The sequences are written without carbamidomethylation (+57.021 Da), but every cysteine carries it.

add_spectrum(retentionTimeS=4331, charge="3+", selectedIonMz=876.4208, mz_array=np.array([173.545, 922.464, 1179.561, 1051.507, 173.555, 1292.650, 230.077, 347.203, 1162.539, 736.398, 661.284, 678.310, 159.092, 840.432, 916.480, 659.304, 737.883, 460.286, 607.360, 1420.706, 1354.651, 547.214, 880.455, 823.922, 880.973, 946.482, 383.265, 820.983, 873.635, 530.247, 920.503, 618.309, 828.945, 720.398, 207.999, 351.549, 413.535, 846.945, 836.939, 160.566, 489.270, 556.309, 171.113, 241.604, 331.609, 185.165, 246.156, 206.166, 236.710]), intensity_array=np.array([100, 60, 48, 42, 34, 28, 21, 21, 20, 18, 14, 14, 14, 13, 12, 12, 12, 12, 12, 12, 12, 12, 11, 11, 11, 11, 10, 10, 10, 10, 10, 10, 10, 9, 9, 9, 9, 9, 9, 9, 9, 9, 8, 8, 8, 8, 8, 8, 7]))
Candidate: DNYTALTELDAQIQEGEEFLTAR - 0.99
Modifications: none; Share of listed intensity explained: 43%; Backbone bonds with an ion: 12 of 22; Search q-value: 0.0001; Source protein: Interferon-induced very large GTPase 1 (Gvin1, Q80SU7); Observed mass: 2626.241 Da; Order not shown by the fragments: D1-N2, Y3-L6, T7-A11, G16-E17, A22-R23
Annotated peaks:
y2: 246.156
y3: 347.203
y4: 460.286
y5: 607.360
y6: 736.398
y8: 922.464
y9: 1051.507
y10: 1179.561
y11: 1292.650
y12: 1420.706
b2: 230.077
b6: 678.310
y10-NH3: 1162.539
b5-H2O: 547.214
b6-NH3: 661.284

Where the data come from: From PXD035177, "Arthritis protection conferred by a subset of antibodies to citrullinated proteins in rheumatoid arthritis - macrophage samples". Species sampled: Mus musculus. Experimental condition: material: macrophage protein extract; treatment: LPS stimulation overnight; dose: 500 ng/ml LPS; extract: immunoprecipitation with biotinylated monoclonal antibody. Protease used: trypsin. Spectra from Orbitrap Fusion Lumos, fragmentation method HCD.